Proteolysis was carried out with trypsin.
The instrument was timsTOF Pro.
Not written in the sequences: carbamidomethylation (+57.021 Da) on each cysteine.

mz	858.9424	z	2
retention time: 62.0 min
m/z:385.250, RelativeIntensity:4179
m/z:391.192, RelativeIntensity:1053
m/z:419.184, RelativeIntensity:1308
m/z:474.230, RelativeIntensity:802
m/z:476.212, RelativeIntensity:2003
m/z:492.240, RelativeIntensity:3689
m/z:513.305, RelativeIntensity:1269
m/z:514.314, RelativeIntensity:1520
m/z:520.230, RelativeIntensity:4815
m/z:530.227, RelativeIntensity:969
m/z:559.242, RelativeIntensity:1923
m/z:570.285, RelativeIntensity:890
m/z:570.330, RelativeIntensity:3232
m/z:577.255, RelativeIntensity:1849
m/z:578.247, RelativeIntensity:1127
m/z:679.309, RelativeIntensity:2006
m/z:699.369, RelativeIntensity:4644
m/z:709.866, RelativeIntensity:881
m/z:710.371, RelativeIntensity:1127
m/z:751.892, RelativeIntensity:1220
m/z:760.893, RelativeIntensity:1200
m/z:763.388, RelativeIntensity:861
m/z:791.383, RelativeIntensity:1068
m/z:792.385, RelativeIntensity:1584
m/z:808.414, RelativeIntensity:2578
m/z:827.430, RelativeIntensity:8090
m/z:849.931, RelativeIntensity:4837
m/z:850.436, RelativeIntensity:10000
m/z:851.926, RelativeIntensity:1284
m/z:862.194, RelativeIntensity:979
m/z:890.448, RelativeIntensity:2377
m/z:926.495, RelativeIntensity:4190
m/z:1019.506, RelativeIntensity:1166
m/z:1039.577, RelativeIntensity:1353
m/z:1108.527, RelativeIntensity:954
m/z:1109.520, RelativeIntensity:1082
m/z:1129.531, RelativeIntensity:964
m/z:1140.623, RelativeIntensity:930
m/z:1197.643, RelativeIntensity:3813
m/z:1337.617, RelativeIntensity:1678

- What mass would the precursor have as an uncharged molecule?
  1715.870 Da, i.e. (m/z − 1.00728) × 2.

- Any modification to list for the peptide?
  No, there is none to report.

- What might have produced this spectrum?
  TPTGYGTLVQEGGAPIR [very high]

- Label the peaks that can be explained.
  y3 = 385.250 | y5 = 513.305 | y6 = 570.330 | y7 = 699.369 | y8 = 827.430 | y9 = 926.495 | y10 = 1039.577 | y11 = 1140.623 | y12 = 1197.643 | y16^2 = 808.414 | b5 = 520.230 | b6 = 577.255 | b8 = 791.383 | b9 = 890.448 | b6-18 = 559.242 | b11-18 = 1129.531 | a5 = 492.240 | a8 = 763.388 | prec-18^2 = 849.931 | internal PTGY = 419.184 | internal PTGYG = 476.212

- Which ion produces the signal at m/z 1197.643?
  The annotation at m/z 1197.643 is y12, which stands for the last 12 residues (GTLVQEGGAPIR), charge 1+.